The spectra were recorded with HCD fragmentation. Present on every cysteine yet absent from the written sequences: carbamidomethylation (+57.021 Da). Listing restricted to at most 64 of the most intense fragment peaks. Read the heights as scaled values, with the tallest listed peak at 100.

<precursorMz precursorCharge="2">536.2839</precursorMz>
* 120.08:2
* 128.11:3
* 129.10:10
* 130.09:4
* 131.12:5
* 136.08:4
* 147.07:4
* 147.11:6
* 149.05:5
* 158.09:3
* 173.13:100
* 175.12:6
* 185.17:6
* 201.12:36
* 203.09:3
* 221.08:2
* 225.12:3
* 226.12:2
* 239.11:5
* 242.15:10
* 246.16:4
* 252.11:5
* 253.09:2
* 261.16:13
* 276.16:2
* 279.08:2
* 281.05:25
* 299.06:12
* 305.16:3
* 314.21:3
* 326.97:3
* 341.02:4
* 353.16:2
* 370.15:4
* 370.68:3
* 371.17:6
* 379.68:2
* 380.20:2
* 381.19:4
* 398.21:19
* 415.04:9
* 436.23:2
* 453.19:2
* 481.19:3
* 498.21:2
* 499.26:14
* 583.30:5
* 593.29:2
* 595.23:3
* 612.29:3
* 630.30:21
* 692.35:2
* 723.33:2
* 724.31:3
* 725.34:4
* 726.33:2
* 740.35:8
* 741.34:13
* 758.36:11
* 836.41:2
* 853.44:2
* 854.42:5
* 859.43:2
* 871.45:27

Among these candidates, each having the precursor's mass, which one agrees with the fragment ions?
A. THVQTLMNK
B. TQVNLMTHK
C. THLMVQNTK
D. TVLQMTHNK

It is D, TVLQMTHNK.

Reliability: 99%
Assignments: 129.10 -> y1-H2O, 130.09 -> y1-NH3, 147.11 -> y1, 173.13 -> a2, 201.12 -> b2, 239.11 -> TH internal, 242.15 -> LQ internal, 252.11 -> HN internal, 261.16 -> y2, 314.21 -> b3, 353.16 -> THN internal, 370.15 -> MTH internal, 370.68 -> y6-H2O(2+), 371.17 -> y6-NH3(2+), 379.68 -> y6(2+), 380.20 -> y3-H2O, 381.19 -> y3-NH3, 398.21 -> y3, 436.23 -> y7(2+), 498.21 -> QMTH internal, 499.26 -> y4, 612.29 -> y5-H2O, 630.30 -> y5, 740.35 -> y6-H2O, 741.34 -> y6-NH3, 758.36 -> y6, 853.44 -> y7-H2O, 854.42 -> y7-NH3, 871.45 -> y7